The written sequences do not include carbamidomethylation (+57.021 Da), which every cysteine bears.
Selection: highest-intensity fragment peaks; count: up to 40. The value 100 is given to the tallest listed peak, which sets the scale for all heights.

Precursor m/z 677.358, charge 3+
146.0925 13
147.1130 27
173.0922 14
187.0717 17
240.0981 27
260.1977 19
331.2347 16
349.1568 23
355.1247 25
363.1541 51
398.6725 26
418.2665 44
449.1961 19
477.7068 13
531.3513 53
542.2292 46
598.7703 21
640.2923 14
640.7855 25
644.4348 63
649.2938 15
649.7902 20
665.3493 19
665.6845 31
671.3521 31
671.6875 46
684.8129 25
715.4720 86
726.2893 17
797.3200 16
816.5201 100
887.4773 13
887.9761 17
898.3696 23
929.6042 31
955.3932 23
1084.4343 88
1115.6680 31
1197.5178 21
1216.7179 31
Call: QQDFSHATGELTALLSAIK (confidence 99%)
Molecular formula: C89H144N24O30; Calculated mass: 2029.0480 Da; Share of listed intensity explained: 90%; Backbone bonds with an ion: 12 of 18; Protein match: Fructose-1,6-bisphosphatase class 1 (fbp, Q7MYW6); Residues: 12-30; Neutral mass: 2029.052 Da; Order not shown by the fragments: D3-A7, G9-E10
Ion assignments: 147.1130 y1, 173.0922 int(AT), 187.0717 int(GE), 240.0981 b2-NH3, 260.1977 y2, 331.2347 y3, 355.1247 b3-NH3, 363.1541 b6-H2O^2, 398.6725 b7-H2O^2, 418.2665 y4, 449.1961 b8-H2O^2, 477.7068 b9-H2O^2, 531.3513 y5, 542.2292 b10-H2O^2, 598.7703 b11-H2O^2, 644.4348 y6, 649.2938 b12-H2O^2, 649.7902 b12-NH3^2, 671.3521 prec-H2O^3, 671.6875 prec-NH3^3, 684.8129 b13-H2O^2, 715.4720 y7, 726.2893 b6-NH3, 797.3200 b7-NH3, 816.5201 y8, 887.4773 y17^2, 887.9761 y17^2 iso1, 898.3696 b8-NH3, 929.6042 y9, 955.3932 b9-NH3, 1084.4343 b10-NH3, 1115.6680 y11, 1197.5178 b11-NH3, 1216.7179 y12

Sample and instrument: The sample analysed here came from Photorhabdus laumondii. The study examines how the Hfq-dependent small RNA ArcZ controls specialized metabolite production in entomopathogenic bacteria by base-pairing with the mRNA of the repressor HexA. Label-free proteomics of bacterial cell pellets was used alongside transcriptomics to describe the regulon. Digested with trypsin. MS instrument: Q Exactive.